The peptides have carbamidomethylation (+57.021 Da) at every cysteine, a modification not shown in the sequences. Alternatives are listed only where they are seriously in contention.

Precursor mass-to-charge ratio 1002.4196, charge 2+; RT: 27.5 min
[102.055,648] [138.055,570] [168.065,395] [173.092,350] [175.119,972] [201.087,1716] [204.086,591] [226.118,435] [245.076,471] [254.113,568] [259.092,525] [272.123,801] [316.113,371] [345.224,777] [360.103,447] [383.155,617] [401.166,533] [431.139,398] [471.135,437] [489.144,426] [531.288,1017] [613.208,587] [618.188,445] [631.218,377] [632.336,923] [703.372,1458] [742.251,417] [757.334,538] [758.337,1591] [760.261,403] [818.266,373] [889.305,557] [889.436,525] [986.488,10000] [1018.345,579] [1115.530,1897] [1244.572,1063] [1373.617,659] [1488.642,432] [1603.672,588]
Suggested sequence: EAAEN[Deamidated]DEEEPGEATGEAVR - 99%
Mods: deamidation on N5
Elemental formula: C79H122N22O39
Calculated mass: 2002.8240 Da
Error: +0.3 ppm
Protein's organism: Homo sapiens
Precursor neutral mass: 2002.825 Da
Order taken from the database: E1-A2, G11-E12, G15-E16, A17-V18
Fragment ions: a1 102.055, a2 173.092, y1 175.119, b2 201.087, EN[Deamidated] internal 245.076, b3-H2O 254.113, EE internal 259.092, b3 272.123, AEN[Deamidated] internal 316.113, y3 345.224, EN[Deamidated]D internal 360.103, b4-H2O 383.155, b4 401.166, AEN[Deamidated]D internal 431.139, EN[Deamidated]DE internal 489.144, y5 531.288, b6-H2O 613.208, b6 631.218, y6 632.336, y7 703.372, b7-H2O 742.251, b7 760.261, b8 889.305, y9 889.436, y10 986.488, b9 1018.345, y11 1115.530, y12 1244.572, y13 1373.617, y14 1488.642, y15 1603.672

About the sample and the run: The biological source of the sample is Homo sapiens. The sample: method: strong cation exchange fractionation; extract: strong cation exchange peptide fraction; fraction: SCX fraction 2. Protein cleavage by trypsin. These are HCD spectra.